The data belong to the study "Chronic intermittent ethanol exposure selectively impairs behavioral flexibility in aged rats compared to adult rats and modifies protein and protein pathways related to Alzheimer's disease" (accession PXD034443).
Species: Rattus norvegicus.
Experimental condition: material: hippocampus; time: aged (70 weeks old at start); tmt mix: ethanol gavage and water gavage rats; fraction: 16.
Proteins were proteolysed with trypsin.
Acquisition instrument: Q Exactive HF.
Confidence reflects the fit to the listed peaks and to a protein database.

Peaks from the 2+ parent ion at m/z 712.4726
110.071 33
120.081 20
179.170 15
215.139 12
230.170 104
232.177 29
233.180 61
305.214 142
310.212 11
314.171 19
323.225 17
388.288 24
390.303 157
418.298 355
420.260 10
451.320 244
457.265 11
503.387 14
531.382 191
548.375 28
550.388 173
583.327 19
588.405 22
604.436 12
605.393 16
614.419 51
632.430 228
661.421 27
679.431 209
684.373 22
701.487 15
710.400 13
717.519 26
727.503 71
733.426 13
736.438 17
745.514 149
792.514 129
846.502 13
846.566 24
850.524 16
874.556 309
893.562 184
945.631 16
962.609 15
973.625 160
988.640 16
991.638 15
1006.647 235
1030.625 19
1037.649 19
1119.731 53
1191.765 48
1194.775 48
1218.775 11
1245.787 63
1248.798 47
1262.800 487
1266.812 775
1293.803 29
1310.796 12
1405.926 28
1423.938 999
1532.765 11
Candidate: [TMTpro]-ILTIEVK[TMTpro]
Confidence: 99%
Other possibilities: none in contention
Elemental formula: C54[13C]14H120N10[15N]4O17
Precursor mass error: -0.0 ppm
Explained intensity: 65%
Bonds covered: 6 of 6
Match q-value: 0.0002
Observed mass: 1422.931 Da
Stretches of unproven order: none
What each peak is:
- 215.139: LT internal
- 305.214: cleaved tag
- 390.303: a1
- 418.298: b1
- 451.320: y1
- 457.265: LTIE internal
- 503.387: a2
- 531.382: b2
- 550.388: y2
- 604.436: a3
- 614.419: b3-H2O
- 632.430: b3
- 661.421: y3-H2O
- 679.431: y3
- 717.519: a4
- 727.503: b4-H2O
- 745.514: b4
- 792.514: y4
- 846.566: a5
- 874.556: b5
- 893.562: y5
- 945.631: a6
- 973.625: b6
- 988.640: y6-H2O
- 1006.647: y6
- 1423.938: precursor